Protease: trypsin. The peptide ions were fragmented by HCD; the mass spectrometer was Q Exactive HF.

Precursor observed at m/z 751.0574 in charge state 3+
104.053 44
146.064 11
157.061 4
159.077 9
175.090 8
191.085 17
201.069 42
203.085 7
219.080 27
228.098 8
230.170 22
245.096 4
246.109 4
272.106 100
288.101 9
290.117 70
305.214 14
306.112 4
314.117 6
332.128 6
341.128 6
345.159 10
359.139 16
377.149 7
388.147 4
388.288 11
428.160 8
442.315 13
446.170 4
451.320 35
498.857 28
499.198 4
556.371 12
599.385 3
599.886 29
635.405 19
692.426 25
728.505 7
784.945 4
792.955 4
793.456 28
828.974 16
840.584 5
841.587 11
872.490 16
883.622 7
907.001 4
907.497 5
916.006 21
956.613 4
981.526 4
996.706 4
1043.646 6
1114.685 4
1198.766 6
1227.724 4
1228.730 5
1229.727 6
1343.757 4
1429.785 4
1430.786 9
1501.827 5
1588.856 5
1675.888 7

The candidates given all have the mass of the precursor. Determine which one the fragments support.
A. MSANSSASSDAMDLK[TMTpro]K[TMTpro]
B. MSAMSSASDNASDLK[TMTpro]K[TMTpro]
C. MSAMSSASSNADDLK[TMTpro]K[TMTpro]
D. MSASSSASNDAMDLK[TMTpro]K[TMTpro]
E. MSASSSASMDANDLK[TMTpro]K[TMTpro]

Answer: B

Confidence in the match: 99%
What each peak is: 104.05: Imm-M, 159.08: internal SA, 175.09: internal AM-CO, 191.09: a2, 201.07: b2-H2O, 203.09: internal AM, 219.08: b2, 228.10: internal SSA-H2O, 246.11: internal SSA, 272.11: b3-H2O, 288.10: internal MSS-H2O, 290.12: b3, 305.21: cleaved tag, 306.11: internal MSS, 377.15: internal SAMS, 388.15: internal ASDN, 442.32: y2++, 451.32: y1, 498.86: y3++, 556.37: y4++, 599.89: y5++, 635.41: y6++, 692.43: y7++, 784.95: y9-NH3++, 793.46: y9++, 828.97: y10++, 872.49: y11++, 883.62: y2, 907.00: y12-H2O++, 907.50: y12-NH3++, 916.01: y12++, 981.53: y13++, 996.71: y3, 1198.77: y5